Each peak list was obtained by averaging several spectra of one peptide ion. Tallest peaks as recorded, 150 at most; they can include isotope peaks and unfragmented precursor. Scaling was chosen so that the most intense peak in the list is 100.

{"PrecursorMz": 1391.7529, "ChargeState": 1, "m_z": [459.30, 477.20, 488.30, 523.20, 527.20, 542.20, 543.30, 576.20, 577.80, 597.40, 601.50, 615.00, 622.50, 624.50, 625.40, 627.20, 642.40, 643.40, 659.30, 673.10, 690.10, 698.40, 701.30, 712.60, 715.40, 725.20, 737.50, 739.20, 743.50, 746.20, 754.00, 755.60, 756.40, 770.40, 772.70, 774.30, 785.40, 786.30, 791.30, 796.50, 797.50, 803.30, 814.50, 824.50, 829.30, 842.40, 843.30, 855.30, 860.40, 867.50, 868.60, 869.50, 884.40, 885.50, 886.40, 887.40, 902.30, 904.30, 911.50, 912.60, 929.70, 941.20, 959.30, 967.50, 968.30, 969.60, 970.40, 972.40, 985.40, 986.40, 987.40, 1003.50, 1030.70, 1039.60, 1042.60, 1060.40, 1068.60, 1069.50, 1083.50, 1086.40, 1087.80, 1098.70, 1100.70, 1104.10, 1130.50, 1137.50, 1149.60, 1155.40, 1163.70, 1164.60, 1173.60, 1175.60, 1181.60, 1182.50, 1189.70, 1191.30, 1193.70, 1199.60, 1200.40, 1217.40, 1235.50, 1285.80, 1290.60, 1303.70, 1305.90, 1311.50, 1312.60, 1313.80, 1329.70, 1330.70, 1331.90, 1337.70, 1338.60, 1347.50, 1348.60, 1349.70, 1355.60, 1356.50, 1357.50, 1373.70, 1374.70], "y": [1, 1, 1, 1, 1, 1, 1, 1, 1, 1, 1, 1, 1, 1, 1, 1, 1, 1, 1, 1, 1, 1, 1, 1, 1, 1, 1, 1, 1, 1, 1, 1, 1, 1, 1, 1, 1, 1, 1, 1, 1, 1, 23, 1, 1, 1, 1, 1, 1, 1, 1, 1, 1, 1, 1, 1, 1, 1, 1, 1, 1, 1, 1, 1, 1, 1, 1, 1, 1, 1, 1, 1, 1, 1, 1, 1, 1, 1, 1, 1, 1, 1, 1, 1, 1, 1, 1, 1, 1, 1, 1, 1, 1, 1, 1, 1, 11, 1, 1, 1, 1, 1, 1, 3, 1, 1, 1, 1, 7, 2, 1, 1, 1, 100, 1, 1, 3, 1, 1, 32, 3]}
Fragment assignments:
814.50,y7
1193.70,y10
1373.70,p-H2O
Putative peptide: TPYTDVNIVTIR
Estimated probability: 90%
Calculated monoisotopic mass: 1390.7456 Da | Matched intensity: 29% | Species: Rattus norvegicus

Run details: Sample species: Rattus norvegicus. Which fragmentation method? CID. Fragment tolerance: 0.5 m/z.